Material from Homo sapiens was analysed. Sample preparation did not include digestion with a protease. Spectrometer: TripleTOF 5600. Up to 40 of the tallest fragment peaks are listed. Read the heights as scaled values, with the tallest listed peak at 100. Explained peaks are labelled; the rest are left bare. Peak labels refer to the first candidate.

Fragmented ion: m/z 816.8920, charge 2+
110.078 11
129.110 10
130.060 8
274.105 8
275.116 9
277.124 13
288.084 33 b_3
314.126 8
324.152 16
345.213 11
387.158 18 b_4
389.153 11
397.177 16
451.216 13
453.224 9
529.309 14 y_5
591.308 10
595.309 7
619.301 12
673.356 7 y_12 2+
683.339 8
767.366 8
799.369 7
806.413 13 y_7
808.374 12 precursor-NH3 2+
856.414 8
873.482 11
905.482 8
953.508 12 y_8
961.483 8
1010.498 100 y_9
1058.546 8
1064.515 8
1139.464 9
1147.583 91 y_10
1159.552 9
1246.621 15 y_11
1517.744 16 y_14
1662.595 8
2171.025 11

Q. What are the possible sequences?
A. DGDVVHGFYNPAVSR (firm, 99%)

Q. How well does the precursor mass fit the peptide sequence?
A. The calculated value is m/z 816.8919, and the resulting error is +0.1 ppm.

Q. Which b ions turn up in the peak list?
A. b3 and b4.

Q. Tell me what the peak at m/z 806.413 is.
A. That peak, m/z 806.413, is y_7: the last 7 residues (YNPAVSR), charge 1+.